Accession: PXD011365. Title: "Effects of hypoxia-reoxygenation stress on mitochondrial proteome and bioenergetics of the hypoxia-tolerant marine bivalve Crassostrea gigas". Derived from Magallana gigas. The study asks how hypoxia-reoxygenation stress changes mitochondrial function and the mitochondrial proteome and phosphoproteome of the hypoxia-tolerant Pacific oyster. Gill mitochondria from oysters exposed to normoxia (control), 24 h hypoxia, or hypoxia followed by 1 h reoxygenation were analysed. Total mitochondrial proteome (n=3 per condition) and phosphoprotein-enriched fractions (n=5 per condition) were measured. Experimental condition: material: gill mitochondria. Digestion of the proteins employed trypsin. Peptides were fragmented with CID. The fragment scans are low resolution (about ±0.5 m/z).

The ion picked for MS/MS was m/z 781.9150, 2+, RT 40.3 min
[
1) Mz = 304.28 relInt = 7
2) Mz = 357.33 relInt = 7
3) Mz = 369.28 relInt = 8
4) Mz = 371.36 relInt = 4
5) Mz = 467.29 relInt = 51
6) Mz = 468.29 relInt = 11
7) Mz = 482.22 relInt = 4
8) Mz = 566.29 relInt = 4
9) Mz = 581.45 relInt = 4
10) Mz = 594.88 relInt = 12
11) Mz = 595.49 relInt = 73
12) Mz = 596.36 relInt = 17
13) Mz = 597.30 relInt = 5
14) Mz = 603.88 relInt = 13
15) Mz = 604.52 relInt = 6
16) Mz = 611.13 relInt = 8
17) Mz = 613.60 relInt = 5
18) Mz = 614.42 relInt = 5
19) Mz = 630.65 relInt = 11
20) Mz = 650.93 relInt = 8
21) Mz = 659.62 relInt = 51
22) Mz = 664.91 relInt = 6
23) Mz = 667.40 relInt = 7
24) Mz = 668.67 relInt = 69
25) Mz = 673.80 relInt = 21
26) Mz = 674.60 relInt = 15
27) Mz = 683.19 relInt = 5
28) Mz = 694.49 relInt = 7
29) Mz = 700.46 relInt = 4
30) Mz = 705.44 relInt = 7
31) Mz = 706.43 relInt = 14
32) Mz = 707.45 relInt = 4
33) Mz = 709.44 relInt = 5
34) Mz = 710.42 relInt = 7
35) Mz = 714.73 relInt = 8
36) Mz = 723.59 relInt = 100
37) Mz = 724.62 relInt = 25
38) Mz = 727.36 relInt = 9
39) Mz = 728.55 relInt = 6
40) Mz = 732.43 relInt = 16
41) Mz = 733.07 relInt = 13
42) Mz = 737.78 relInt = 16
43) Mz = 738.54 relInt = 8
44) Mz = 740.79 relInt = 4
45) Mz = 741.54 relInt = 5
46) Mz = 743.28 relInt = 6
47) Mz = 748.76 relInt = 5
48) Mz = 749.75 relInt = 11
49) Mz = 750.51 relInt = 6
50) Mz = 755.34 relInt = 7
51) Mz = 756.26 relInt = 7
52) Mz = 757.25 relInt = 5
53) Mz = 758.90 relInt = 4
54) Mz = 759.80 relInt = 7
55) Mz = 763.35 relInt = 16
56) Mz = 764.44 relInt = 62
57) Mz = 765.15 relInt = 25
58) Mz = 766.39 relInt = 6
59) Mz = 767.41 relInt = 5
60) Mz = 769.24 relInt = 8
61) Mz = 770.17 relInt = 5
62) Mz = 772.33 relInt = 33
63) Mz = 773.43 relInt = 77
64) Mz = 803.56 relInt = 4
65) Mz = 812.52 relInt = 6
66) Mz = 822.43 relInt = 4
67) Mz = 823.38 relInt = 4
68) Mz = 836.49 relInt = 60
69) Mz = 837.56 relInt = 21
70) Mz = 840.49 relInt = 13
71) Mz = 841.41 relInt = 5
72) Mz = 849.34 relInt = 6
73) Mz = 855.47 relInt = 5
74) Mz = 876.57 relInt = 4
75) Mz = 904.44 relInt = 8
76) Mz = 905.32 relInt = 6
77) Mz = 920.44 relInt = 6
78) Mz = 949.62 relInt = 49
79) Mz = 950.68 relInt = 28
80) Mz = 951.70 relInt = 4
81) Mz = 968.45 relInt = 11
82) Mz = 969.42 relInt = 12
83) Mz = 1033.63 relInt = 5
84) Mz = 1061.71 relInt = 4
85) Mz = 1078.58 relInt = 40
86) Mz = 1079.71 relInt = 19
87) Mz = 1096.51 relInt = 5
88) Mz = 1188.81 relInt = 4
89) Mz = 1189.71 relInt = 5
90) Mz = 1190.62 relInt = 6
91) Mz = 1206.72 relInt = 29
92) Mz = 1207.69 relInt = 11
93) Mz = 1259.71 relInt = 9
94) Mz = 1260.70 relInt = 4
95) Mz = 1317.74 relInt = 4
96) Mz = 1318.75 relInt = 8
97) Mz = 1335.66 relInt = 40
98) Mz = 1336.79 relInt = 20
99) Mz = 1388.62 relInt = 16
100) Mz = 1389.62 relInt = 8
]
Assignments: y2 (304.28) | b3 (357.33) | y3 (467.29) | y4 (595.49) | y9++ (603.88) | b5 (614.42) | b10++ (630.65) | y10-H2O++ (659.62) | y10++ (668.67) | y5-H2O (705.44) | y5-NH3 (706.43) | y5-NH3 isotope (707.45) | b6-H2O (709.44) | b6-NH3 (710.42) | y5 (723.59) | y5 isotope (724.62) | b6 (727.36) | y11++ (732.43) | a7 (812.52) | b7-H2O (822.43) | b7-NH3 (823.38) | y6 (836.49) | y6 isotope (837.56) | b7 (840.49) | b7 isotope (841.41) | y7 (949.62) | y7 isotope (950.68) | b8 (968.45) | y8-NH3 (1061.71) | y8 (1078.58) | b9 (1096.51) | y9-H2O (1188.81) | y9-NH3 (1189.71) | y9 (1206.72) | y9 isotope (1207.69) | b10 (1259.71) | b10 isotope (1260.70) | y10-H2O (1317.74) | y10-NH3 (1318.75) | y10 (1335.66) | y10 isotope (1336.79) | b11 (1388.62) | b11 isotope (1389.62)
Best match: VQEQELLQKYER, probability 0.99
Backbone bonds with an ion: 11 of 11 | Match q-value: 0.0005 | Observed mass: 1561.815 Da | Order taken from the database: none